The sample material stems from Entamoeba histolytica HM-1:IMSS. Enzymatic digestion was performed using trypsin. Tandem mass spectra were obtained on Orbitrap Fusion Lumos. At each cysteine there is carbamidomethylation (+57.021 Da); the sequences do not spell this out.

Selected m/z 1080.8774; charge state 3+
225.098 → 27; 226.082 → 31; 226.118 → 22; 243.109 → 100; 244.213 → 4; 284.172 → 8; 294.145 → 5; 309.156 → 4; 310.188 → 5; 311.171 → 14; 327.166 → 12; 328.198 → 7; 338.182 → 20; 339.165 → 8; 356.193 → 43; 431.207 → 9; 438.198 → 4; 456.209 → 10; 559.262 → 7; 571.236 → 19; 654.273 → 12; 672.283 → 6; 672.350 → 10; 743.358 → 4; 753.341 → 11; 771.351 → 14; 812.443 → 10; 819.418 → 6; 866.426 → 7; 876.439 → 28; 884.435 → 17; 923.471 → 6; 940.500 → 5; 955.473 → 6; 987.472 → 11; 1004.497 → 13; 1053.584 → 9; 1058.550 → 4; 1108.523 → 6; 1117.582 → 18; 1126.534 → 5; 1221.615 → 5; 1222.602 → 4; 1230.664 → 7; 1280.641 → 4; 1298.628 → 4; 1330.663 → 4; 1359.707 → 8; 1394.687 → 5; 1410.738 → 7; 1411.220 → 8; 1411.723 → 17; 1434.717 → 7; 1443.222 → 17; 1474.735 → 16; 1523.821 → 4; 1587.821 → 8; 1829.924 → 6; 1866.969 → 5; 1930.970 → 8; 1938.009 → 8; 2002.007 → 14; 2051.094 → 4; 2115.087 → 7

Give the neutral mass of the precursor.
Using (m/z − 1.00728) × 3, the mass is 3239.610 Da.

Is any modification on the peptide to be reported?
Yes, the peptide is modified: oxidation on M26.

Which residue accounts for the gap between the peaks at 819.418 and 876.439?
With a residue mass of 57.021, glycine (G) matches the gap of 57.021.

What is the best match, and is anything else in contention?
#1 QNIPQTEDTVIATNQLDELLQGFLQM(+15.99)HK	99%

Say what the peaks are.
m/z 225.098: b2-H2O
m/z 226.082: b2-NH3
m/z 226.118: int(PQ)
m/z 243.109: b2
m/z 284.172: y2
m/z 309.156: int(PQT-H2O)
m/z 327.166: int(PQT)
m/z 328.198: a3
m/z 338.182: b3-H2O
m/z 339.165: b3-NH3
m/z 356.193: b3
m/z 431.207: y3
m/z 456.209: int(PQTE)
m/z 559.262: y4
m/z 571.236: int(PQTED)
m/z 672.283: int(PQTEDT)
m/z 672.350: y5
m/z 812.443: y7-CH4SO
m/z 819.418: y6
m/z 876.439: y7
m/z 940.500: y8-CH4SO
m/z 987.472: y8-NH3
m/z 1004.497: y8
m/z 1053.584: y9-CH4SO
m/z 1108.523: b10-H2O
m/z 1117.582: y9
m/z 1126.534: b10
m/z 1221.615: b11-H2O
m/z 1222.602: b11-NH3
m/z 1230.664: y10
m/z 1330.663: y23++
m/z 1359.707: y11
m/z 1394.687: y24++
m/z 1410.738: y12-CH4SO
m/z 1411.220: y25-CH4SO++
m/z 1411.723: y25-CH4SO++ isotope
m/z 1434.717: y25-NH3++
m/z 1443.222: y25++
m/z 1474.735: y12
m/z 1523.821: y13-CH4SO
m/z 1587.821: y13
m/z 1829.924: y15
m/z 1866.969: y16-CH4SO
m/z 1930.970: y16
m/z 1938.009: y17-CH4SO
m/z 2002.007: y17
m/z 2051.094: y18-CH4SO
m/z 2115.087: y18

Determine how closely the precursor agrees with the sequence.
From the calculated m/z, 1080.8784, an error of -0.9 ppm follows.

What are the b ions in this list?
b2, b3 and b10.

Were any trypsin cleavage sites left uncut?
There are none.

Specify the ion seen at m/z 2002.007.
That's y17 at m/z 2002.007, in other words the last 17 residues (ATNQLDELLQGFLQMHK), charge 1+.